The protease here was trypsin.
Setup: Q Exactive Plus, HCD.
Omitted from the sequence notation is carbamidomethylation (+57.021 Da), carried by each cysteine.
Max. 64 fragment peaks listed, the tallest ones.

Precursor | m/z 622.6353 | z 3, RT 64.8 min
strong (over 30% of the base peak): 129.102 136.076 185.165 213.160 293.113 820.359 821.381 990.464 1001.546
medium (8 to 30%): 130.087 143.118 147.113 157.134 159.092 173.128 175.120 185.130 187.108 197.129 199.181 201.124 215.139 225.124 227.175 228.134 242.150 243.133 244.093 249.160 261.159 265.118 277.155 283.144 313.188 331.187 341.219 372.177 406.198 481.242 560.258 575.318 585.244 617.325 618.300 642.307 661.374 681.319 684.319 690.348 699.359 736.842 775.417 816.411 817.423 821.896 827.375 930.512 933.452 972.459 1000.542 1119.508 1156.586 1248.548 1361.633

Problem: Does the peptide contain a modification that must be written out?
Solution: No, there is none to report.

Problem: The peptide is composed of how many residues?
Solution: Residue count: 16.

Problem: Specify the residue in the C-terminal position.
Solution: K, lysine.

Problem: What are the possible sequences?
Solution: VLYELEEGISDHNGYK
Confidence: 0.99

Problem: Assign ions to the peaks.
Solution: a2 185.165, immonium Y 136.076, YE internal 293.113, b2 213.160, y7 820.359, y1-H2O 129.102, y9 990.464, YE-CO internal 265.118, EL-CO internal 215.139, y1 147.113, LY-CO internal 249.160, EL internal 243.133, y10 1119.508, y5 618.300, y12++ 681.319, IS internal 201.124, LYE internal 406.198, y14++ 827.375, IS-CO internal 173.128, y11 1248.548, y1-NH3 130.087, EL-H2O internal 225.124, ELE internal 372.177, LY internal 277.155, b8 933.452, y13-H2O++ 736.842, y12 1361.633, y10++ 560.258, y4 481.242, y9-H2O 972.459

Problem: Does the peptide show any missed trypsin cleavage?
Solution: The peptide contains none.

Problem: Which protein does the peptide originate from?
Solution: non-specific serine/threonine protein kinase (GL50803_002483, A8B6J5, Giardia intestinalis), residues 466 to 481.